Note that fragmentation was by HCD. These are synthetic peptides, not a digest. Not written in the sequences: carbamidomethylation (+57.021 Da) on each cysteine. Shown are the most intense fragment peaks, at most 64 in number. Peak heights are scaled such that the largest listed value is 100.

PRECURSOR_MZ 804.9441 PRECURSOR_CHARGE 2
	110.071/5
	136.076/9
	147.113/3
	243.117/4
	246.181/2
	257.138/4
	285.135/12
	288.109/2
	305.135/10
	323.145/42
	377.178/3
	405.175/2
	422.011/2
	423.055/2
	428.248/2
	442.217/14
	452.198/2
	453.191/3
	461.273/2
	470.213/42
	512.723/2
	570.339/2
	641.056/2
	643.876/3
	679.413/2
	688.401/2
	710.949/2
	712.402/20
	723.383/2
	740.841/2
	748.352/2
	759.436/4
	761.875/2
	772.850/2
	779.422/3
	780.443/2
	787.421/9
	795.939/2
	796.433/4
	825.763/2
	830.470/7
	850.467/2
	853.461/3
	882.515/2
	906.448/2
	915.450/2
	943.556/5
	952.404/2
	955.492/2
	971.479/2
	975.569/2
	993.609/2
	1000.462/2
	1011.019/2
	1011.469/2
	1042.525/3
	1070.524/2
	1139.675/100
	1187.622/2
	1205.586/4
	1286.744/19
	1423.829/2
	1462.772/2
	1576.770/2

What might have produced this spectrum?
1. GQHFPVIAANLGSAVK, high

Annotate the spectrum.
110.071 immonium H | 147.113 y1 | 246.181 y2 | 257.138 internal HF-28 | 285.135 internal HF | 305.135 b3-18 | 323.145 b3 | 442.217 a4 | 452.198 b4-18 | 453.191 b4-17 | 461.273 y5 | 470.213 b4 | 570.339 y12^2+ | 643.876 y13^2+ | 688.401 y7 | 712.402 y14^2+ | 723.383 b15-17^2+ | 759.436 y8 | 779.422 b7 | 795.939 parent-18^2+ | 796.433 parent-17^2+ | 830.470 y9 | 850.467 b8 | 943.556 y10 | 1139.675 y12 | 1187.622 b12-18 | 1286.744 y13 | 1462.772 b15